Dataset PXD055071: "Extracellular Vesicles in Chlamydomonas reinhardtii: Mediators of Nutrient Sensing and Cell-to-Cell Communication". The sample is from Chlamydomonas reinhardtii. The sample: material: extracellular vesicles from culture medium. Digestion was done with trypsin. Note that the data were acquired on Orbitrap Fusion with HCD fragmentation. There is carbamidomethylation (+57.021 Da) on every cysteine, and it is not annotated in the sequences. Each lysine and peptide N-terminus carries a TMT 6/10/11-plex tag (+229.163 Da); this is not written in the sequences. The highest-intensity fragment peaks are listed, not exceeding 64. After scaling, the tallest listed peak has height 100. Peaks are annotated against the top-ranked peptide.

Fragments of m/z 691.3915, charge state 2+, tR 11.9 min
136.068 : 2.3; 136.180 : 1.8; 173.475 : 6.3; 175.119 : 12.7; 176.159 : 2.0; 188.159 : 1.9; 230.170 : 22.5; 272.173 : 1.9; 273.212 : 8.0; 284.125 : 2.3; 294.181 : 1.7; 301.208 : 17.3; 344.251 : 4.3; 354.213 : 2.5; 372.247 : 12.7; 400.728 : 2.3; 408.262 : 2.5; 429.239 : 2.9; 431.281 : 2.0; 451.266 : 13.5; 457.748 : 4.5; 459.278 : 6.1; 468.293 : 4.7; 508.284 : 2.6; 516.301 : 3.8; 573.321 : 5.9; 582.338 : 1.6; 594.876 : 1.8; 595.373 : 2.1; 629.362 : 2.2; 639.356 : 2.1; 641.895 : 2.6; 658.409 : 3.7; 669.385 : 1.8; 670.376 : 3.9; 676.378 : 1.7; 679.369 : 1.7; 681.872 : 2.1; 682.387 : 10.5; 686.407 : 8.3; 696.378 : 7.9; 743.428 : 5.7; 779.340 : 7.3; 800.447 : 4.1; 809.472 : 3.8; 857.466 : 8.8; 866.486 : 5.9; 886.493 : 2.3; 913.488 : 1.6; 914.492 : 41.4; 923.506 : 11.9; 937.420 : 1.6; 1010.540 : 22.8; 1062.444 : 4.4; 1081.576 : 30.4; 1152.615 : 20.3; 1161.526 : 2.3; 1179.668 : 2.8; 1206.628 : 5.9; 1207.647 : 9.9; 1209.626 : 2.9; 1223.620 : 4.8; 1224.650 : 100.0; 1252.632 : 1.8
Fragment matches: y1 = 175.119, intact tag = 230.170, a1 = 273.212, PPV internal = 294.181, b1 = 301.208, a2 = 344.251, y3-NH3 = 354.213, b2 = 372.247, a3 = 431.281, y4-NH3 = 451.266, b3 = 459.278, y4 = 468.293, y5-NH3 = 508.284, b4 = 516.301, b5 = 573.321, y6 = 582.338, y7 = 639.356, a6 = 658.409, precursor-H2O++ = 682.387, b6 = 686.407, y8 = 696.378, b7 = 743.428, b8 = 800.447, y9 = 809.472, b9 = 857.466, y10 = 866.486, a10 = 886.493, b10 = 914.492, y11 = 923.506, y12 = 1010.540, y13 = 1081.576
Best match: AASGGLGGGGPPVR (99%)
Modifications: only the fixed ones; Formula: C56[13C]4H101N18[15N]O18; Precursor error: +0.6 ppm; Bonds covered: 11 of 13; Protein match: Bidirectional sugar transporter SWEET (CHLRE_10g421650v5, A0A2K3D984); Position in protein: 215-228; Organism: Chlamydomonas reinhardtii; Precursor neutral mass: 1380.768 Da